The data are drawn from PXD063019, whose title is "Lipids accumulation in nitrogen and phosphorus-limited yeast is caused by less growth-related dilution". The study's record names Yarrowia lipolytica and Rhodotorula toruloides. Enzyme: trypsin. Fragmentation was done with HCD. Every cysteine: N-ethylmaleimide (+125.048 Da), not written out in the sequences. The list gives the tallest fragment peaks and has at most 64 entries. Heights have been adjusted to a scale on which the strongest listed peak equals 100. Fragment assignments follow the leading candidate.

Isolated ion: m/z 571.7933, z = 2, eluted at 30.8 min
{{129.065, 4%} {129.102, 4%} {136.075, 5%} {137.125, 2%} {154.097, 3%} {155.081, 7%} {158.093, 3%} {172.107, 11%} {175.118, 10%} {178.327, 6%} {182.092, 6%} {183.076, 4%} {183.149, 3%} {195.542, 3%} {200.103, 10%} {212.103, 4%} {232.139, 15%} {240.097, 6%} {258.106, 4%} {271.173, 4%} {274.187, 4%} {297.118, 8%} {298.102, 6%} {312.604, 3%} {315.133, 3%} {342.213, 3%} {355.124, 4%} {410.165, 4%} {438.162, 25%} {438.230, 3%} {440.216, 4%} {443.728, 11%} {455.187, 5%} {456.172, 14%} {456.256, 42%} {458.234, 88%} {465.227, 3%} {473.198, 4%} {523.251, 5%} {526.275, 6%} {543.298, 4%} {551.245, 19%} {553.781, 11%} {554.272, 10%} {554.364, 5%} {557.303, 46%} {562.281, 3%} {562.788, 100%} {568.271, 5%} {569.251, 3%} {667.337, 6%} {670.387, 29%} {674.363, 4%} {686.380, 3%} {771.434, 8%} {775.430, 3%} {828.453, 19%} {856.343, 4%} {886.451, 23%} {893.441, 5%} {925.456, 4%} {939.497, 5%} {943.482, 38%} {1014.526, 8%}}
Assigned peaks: 175.118 is y1; 232.139 is y2; 458.234 is y4; 557.303 is y5; 670.387 is y6; 771.434 is y7; 828.453 is y8; 943.482 is y9; 1014.526 is y10; 200.103 is b2; 315.133 is b3; 473.198 is b5; 158.093 is y1-NH3; 182.092 is b2-H2O; 183.076 is b2-NH3; 297.118 is b3-H2O; 298.102 is b3-NH3; 355.124 is b4-NH3; 455.187 is b5-H2O; 456.172 is b5-NH3; 568.271 is b6-H2O; 569.251 is b6-NH3; 667.337 is b7-H2O; 893.441 is b9-H2O; 172.107 is a2; 562.788 is prec-H2O++
Candidates, best first:
1. QADGTIVPEGR, 0.99
PTMs: none
Formula: C47H79N15O18
Monoisotopic mass: 1141.5728 Da
Backbone bonds with an ion: 9 of 10
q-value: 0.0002